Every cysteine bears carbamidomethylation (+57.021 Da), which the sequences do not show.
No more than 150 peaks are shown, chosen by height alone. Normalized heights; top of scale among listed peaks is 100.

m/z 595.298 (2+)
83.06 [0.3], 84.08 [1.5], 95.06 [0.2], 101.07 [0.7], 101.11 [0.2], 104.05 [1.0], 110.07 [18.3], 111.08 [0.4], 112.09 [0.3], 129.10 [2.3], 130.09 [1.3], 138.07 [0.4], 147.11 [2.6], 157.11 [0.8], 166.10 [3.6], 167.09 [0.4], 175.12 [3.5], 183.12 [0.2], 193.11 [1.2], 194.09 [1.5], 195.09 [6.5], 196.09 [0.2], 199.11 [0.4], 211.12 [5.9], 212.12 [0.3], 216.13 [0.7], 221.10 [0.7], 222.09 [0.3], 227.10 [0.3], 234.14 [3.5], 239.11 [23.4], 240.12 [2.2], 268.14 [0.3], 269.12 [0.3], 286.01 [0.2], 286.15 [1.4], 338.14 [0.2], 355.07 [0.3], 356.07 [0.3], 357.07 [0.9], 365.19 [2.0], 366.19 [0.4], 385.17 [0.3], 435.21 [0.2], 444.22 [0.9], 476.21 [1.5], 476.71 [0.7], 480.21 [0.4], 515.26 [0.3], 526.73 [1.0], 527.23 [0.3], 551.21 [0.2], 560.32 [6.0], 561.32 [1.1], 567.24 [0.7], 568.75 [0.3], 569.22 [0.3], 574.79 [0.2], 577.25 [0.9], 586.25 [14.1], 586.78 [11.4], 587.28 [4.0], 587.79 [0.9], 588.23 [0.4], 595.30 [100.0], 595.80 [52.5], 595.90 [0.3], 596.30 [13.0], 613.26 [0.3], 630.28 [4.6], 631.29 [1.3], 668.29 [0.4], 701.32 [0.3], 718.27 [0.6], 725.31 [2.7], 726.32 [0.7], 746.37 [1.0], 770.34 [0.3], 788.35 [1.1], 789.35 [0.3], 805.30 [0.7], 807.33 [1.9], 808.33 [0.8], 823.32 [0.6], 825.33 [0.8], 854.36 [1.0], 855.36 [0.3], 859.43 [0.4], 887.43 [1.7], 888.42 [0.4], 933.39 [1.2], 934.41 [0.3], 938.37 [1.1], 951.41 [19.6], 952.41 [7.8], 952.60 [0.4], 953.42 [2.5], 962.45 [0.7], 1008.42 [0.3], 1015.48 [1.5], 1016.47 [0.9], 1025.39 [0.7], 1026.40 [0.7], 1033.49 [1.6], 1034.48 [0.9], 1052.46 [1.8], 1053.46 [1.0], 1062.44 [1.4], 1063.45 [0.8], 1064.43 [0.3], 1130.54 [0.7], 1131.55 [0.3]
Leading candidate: RASEADASVQR [99%]
Monoisotopic mass: 1188.5847 Da | Explained intensity: 59% | Bonds covered: 9 of 10 | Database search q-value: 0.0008 | Source protein: ABC transporter permease (F7D13_12925, A0ABX6EKK2) | Protein positions: 142-152 | Residues whose order the peaks leave open: S3-E4
Peak annotations:
595.30  prec^2
595.80  prec^2 iso1
596.30  prec^2 iso2
586.78  prec-NH3^2
560.32  y5
211.12  b2-NH3
630.28  b6
587.28  prec-NH3^2 iso1
175.12  y1
365.19  y7-NH3^2
887.43  b9
1033.49  y10
1015.48  b10
286.15  y2-NH3
631.29  b6 iso1
561.32  y5 iso1
788.35  b8
746.37  y7
587.79  prec-NH3^2 iso2
444.22  b4
157.11  y1-H2O
962.45  y9
101.07  Imm-Q
859.43  a9
888.42  b9 iso1
212.12  b2-NH3 iso1
770.34  b8-H2O
515.26  b5
701.32  b7
789.35  b8 iso1
613.26  b6-NH3
112.09  Imm-R-NH3
435.21  b9-H2O^2

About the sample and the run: Derived from Methylocystis hydrogenophila. Sample details: strain: SC2; material: cells. Enzyme: trypsin. Instrument: Q Exactive.